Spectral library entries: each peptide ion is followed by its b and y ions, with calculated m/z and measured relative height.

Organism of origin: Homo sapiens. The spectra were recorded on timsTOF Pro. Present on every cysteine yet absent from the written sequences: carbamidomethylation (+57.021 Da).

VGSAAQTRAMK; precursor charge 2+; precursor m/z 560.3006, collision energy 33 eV
606.339 382 y5
615.310 516 b7
734.398 280 y6
805.435 999 y7
876.472 668 y8
963.504 305 y9
973.488 325 b10
1020.526 604 y10

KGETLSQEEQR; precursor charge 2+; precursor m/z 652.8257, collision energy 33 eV
303.178 729 y2
432.220 882 y3
529.298 585 b5
776.353 999 y6
990.485 531 y8
1002.474 666 b9
1119.528 909 y9
1176.549 459 y10

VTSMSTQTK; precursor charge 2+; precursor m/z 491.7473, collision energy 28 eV
376.219 999 y3
477.267 820 y4
564.299 952 y5
695.339 792 y6
782.371 424 y7
883.419 481 y8

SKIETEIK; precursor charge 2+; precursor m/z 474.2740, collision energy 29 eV
260.197 250 y2
389.239 351 y3
458.261 254 b4
490.287 468 y4
559.309 523 b5
619.330 480 y5
688.351 320 b6
732.414 999 y6

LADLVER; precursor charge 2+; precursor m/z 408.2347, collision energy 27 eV
300.155 194 b3
403.230 210 y3
516.314 321 y4
631.341 812 y5
702.378 999 y6

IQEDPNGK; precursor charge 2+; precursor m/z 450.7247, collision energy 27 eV
318.177 502 y3
415.230 999 y4
530.257 453 y5
583.272 459 b5
659.299 614 y6
787.358 354 y7

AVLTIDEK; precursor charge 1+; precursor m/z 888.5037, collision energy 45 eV
391.182 819 y3
498.329 734 b5
504.266 975 y4
605.314 361 y5
718.398 734 y6
742.398 662 b7
817.467 999 y7

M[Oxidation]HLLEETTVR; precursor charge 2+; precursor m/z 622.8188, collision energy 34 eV
274.187 403 y2
285.102 672 b2
398.186 480 b3
511.270 538 b4
605.325 322 y5
734.368 331 y6
847.452 312 y7
960.536 999 y8
971.450 533 b8
1097.595 216 y9

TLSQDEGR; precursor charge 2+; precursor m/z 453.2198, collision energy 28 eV
361.183 612 y3
476.210 286 y4
604.269 537 y5
691.301 999 y6
804.385 260 y7

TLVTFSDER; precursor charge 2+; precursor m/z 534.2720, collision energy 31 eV
304.162 993 y2
506.221 999 y4
653.289 864 y5
754.337 967 y6
853.405 586 y7

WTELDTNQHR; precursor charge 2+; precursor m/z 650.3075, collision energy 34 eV
417.177 726 b3
554.279 870 y4
655.327 554 y5
770.354 999 y6
883.438 618 y7
1012.481 496 y8
1113.528 194 y9